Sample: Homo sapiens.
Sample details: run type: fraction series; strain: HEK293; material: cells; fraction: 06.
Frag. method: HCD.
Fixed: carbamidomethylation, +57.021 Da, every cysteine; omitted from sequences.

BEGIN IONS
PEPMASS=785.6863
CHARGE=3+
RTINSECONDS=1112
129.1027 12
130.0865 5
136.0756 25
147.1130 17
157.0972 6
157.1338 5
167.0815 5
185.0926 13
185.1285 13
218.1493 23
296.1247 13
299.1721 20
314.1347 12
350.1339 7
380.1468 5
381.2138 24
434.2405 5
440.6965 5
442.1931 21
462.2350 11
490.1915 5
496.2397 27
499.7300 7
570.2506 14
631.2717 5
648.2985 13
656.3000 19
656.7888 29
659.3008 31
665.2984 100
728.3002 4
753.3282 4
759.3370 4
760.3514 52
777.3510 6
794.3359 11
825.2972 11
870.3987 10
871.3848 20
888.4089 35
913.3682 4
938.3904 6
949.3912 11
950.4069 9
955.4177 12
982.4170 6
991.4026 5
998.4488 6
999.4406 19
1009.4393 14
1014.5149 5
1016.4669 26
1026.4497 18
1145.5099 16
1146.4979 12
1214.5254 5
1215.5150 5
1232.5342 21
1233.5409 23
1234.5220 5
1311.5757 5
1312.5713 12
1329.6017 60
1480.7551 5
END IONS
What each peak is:
147.1130,y1+ +K
218.1493,y2+ +A
381.2138,y3+ +Y
496.2397,y4+ +D
659.3008,y5+ +Y
760.3514,y6+ +T
888.4089,y7+ +Q
1016.4669,y8+ +Q
1145.5099,y9+ +E
1232.5342,y10+ +S
1329.6017,y11+ +P
665.2984,y11++
185.1285,b2+ +LA
299.1721,b3+ +N
462.2350,b4+ +Y
648.2985,b6+ +GE
955.4177,b9+ +YSG
1026.4497,b10+ +A
129.1027,y1-H2O+
130.0865,y1-NH3+
870.3987,y7-H2O+
871.3848,y7-NH3+
998.4488,y8-H2O+
999.4406,y8-NH3+
499.7300,y8-H2O++
1214.5254,y10-H2O+
1215.5150,y10-NH3+
1311.5757,y11-H2O+
1312.5713,y11-NH3+
656.3000,y11-H2O++
656.7888,y11-NH3++
631.2717,b6-NH3+
794.3359,b7-NH3+
938.3904,b9-NH3+
157.1338,a2+
434.2405,a4+
157.0972,int PS-CO
167.0815,int PS-H2O
185.0926,int PS
296.1247,int PSE-H2O
314.1347,int PSE
350.1339,int YGE
380.1468,int EYS
442.1931,int PSEQ
570.2506,int PSEQQ
136.0756,Imm-Y
1233.5409,y10+ M+1
Best match: LANYGEYSGAPSEQQTYDYAK
Assignment confidence: almost certain, 99%
Close rivals: none
Modifications: none
Calculated monoisotopic mass: 2354.0339 Da
Precursor mass error: +1.4 ppm
Intensity explained: 88%
Bond coverage: 16 of 20
Taxon: Homo sapiens
Precursor neutral mass: 2354.037 Da
Order not fixed by the main ion series: L1-A2, G5-E6, Y7-G9